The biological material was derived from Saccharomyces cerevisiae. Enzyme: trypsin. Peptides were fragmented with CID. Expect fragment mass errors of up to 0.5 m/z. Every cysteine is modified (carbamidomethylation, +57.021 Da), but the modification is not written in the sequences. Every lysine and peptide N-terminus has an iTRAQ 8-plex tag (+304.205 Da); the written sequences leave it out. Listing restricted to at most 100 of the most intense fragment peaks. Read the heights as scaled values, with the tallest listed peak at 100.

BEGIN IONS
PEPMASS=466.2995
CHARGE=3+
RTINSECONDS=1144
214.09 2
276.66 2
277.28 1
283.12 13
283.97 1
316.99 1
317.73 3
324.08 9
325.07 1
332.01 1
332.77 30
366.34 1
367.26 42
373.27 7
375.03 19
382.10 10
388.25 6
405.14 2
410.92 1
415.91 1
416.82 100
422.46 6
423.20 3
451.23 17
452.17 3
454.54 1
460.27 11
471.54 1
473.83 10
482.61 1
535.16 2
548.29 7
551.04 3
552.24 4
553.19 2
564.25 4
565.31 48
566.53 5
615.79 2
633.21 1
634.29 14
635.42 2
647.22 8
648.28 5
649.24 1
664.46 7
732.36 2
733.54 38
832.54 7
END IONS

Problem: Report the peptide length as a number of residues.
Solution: 7 amino acid residues.

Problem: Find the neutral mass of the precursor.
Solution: 1395.877 Da [(m/z − 1.00728) × 3].

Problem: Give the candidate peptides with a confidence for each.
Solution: MVVVVNK (confidence 0.99)

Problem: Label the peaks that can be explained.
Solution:
283.12  y_2++
332.77  y_3++
367.26  b_4++
382.10  y_4++
416.82  b_5++
451.23  y_1+
452.17  y_1+ iso1
460.27  precursor-H2O+++
473.83  b_6++
548.29  y_2-NH3+
565.31  y_2+
634.29  b_3+
635.42  b_3+ iso1
664.46  y_3+
733.54  b_4+
832.54  b_5+